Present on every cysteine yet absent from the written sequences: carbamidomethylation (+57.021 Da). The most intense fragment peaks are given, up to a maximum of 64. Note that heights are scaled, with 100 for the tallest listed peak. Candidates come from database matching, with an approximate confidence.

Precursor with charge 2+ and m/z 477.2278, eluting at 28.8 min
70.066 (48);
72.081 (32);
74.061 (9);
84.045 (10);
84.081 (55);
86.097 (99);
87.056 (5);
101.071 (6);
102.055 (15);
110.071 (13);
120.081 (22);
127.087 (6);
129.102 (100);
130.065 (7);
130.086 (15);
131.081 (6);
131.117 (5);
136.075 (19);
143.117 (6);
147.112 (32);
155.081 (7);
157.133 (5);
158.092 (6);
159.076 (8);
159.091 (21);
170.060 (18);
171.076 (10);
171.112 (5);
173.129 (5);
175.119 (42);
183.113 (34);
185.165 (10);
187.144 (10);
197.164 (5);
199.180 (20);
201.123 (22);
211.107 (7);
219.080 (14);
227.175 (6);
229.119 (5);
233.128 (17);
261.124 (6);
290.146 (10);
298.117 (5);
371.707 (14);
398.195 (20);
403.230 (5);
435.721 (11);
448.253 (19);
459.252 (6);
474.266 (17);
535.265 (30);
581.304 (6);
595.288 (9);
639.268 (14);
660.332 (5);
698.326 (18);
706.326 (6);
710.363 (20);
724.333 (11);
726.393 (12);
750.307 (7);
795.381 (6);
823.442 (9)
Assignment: TGPYSICR
Assignment confidence: 80%
Other possibilities: EVEM(+15.99)GPFK at M+1 (confidence 10%)
Neutral mass: 952.441 Da
Interpreted peaks, assuming the first: [(70.066, "imm P"), (74.061, "a1"), (86.097, "imm L/I"), (131.081, "a2"), (136.075, "imm Y"), (158.092, "y1-NH3"), (159.076, "b2"), (175.119, "y1"), (398.195, "y6 2+"), (535.265, "y4"), (698.326, "y5"), (795.381, "y6")]

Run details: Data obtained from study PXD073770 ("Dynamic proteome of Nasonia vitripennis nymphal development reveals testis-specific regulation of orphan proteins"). The origin of the sample is Nasonia vitripennis. Proteolytic enzyme: trypsin. For these measurements the instrument was Q Exactive HF.